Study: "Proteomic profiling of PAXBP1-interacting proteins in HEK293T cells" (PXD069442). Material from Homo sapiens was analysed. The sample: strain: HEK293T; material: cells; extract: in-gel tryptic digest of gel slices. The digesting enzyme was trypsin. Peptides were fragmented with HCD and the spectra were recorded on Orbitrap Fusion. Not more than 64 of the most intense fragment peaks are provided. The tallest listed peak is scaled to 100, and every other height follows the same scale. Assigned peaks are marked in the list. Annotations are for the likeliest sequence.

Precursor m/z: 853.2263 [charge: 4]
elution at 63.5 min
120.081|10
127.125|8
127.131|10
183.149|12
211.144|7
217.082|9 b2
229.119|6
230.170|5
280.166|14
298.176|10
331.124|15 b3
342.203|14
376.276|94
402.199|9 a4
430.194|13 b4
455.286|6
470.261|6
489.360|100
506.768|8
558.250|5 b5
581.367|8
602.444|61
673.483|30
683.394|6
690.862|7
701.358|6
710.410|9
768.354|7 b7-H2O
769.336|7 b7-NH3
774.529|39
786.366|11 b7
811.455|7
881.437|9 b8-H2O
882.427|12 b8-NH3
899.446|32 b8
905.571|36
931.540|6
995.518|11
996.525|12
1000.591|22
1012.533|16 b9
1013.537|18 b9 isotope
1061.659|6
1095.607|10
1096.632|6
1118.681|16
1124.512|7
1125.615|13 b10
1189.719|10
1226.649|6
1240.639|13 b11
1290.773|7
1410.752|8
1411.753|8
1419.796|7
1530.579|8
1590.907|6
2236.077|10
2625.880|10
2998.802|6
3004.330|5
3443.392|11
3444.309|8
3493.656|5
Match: SENVQDLLLLDVTPLSLGIETAGGVM[Oxidation]TPLIKR with an M+1 precursor
Reliability: 90%
Alternatives: nothing close
Formula: C150H258N38O49S | Calculated monoisotopic mass: 3407.8586 Da | Bonds covered: 9 of 31 | Source protein: Heat shock-related 70 kDa protein 2 (HSPA2, P54652) | Residues: 388-419 | Protein's organism: Homo sapiens | Order not fixed by the main ion series: S1-E2, D6-L7, V12-R32